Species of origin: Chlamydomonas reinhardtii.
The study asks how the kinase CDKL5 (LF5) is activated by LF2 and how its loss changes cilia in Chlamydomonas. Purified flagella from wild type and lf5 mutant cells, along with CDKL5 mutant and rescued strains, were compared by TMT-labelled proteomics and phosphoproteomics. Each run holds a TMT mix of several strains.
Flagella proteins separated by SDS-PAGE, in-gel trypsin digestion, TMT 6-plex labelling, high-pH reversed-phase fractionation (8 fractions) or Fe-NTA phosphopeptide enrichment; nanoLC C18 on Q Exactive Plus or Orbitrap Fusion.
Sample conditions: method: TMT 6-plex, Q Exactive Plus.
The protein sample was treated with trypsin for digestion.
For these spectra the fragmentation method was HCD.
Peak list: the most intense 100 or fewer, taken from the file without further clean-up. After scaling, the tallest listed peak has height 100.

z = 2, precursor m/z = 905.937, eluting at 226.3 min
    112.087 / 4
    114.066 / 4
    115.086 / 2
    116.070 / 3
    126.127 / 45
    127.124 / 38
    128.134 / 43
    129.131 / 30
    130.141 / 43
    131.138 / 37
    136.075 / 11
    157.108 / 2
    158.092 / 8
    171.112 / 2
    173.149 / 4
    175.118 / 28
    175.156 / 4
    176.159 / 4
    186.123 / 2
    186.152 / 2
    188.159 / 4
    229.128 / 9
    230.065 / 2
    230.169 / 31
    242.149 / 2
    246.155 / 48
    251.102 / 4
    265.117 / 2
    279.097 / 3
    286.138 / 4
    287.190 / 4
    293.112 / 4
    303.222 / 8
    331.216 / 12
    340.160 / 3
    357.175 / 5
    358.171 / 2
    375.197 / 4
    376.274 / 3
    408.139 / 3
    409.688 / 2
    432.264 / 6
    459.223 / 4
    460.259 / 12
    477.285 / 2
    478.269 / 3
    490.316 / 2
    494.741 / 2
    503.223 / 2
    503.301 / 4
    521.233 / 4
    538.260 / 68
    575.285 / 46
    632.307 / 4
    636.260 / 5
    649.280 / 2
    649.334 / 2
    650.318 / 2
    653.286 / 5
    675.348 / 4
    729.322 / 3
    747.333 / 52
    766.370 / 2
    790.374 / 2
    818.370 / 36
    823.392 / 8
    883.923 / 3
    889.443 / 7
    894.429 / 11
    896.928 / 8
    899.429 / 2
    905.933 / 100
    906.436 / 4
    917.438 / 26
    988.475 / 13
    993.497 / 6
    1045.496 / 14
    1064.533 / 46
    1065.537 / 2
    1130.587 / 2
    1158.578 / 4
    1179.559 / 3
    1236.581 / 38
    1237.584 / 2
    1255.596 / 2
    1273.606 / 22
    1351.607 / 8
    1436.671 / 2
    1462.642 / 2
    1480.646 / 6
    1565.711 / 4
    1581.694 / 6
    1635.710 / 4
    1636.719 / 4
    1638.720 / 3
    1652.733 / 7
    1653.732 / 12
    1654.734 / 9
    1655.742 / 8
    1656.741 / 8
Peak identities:
mz,ion
112.087,immonium R-NH3
126.127,tag reporter
127.124,tag reporter
128.134,tag reporter
129.131,tag reporter
130.141,tag reporter
131.138,tag reporter
136.075,immonium Y
157.108,y1-H2O+
158.092,y1-NH3+
171.112,AV internal
175.118,y1+
229.128,y2-NH3+
230.169,tag ion
242.149,AVA internal
246.155,y2+
251.102,DY-CO internal
265.117,YE-CO internal
279.097,DY internal
286.138,DAV internal
293.112,YE internal
303.222,a1+
331.216,b1+
357.175,DAVA internal
358.171,y3-NH3+
375.197,y3+
408.139,DYE internal
432.264,a2+
460.259,b2+
521.233,y4-NH3+
538.260,y4+
575.285,b3+
632.307,b4+
636.260,y5-NH3+
653.286,y5+
729.322,b5-H2O+
747.333,b5+
766.370,y6+
790.374,a6+
818.370,b6+
823.392,y7+
889.443,a7+
894.429,y8+
896.928,p-H2O++
899.429,b7-H2O+
905.933,p++
906.436,p++ isotope
917.438,b7+
988.475,b8+
993.497,y9+
1045.496,b9+
1064.533,y10+
1065.537,y10+ isotope
1130.587,a10+
1158.578,b10+
1179.559,y11+
1236.581,y12+
1237.584,y12+ isotope
1255.596,b11-H2O+
1273.606,b11+
1351.607,y13+
1436.671,b12+
1462.642,y14-H2O+
1480.646,y14+
1565.711,b13+
Candidate peptides:
1. [+229.1629]-TEDGDAVAGLDYEAR - high
Modified residues: a TMT 6/10/11-plex tag on the N-terminus
Elemental formula: C73[13C]4H120N19[15N]O30
Share of listed intensity explained: 88%
Bonds covered: 14 of 14
Taxon: Chlamydomonas reinhardtii
Order taken from the database: none